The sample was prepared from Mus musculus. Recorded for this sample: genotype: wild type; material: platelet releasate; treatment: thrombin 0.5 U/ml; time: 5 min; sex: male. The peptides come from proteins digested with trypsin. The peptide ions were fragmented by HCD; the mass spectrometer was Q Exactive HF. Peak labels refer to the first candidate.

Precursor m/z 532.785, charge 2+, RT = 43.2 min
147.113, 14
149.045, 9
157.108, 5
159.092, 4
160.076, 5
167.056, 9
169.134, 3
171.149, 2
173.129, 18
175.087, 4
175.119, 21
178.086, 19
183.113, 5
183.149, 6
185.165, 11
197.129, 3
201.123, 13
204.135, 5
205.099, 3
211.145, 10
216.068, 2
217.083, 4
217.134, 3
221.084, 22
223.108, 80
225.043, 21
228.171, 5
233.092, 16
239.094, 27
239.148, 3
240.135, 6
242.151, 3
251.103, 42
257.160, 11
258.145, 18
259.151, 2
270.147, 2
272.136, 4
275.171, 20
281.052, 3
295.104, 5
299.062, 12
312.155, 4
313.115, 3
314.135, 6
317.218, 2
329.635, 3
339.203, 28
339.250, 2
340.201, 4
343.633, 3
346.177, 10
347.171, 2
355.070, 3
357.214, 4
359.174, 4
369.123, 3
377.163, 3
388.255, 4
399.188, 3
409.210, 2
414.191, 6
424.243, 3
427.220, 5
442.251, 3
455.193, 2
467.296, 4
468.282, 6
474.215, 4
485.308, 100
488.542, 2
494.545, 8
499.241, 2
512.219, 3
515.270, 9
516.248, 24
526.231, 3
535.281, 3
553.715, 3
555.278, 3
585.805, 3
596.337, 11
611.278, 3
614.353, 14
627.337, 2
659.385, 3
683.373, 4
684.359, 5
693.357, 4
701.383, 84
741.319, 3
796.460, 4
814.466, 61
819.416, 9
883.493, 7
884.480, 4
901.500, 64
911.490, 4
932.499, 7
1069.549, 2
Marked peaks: 147.113: y1, 173.129: int(SL-CO), 183.113: int(SL-H2O), 183.149: int(PL-CO), 201.123: int(SL), 211.145: int(PL), 217.083: int(SE), 223.108: a2, 233.092: b2-H2O, 242.151: int(LQ), 251.103: b2, 257.160: y2-H2O, 258.145: y2-NH3, 275.171: y2, 314.135: int(SEP), 339.203: int(PLQ), 346.177: b3-H2O, 388.255: y3, 427.220: int(LSEP), 442.251: y8-H2O^2+, 467.296: y4-H2O, 468.282: y4-NH3, 485.308: y4, 596.337: y5-H2O, 614.353: y5, 683.373: y6-H2O, 684.359: y6-NH3, 701.383: y6, 796.460: y7-H2O, 814.466: y7, 883.493: y8-H2O, 884.480: y8-NH3, 901.500: y8
Matches:
  YSLSEPLQK (99%)
Modifications: none
Elemental formula: C48H77N11O16
Backbone bonds with an ion: 8 of 8
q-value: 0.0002
Source protein: Apolipoprotein B-100 (Apob, E9Q414)
Residues: 2367-2375
Organism: Mus musculus
Observed mass: 1063.555 Da
Order taken from the database: none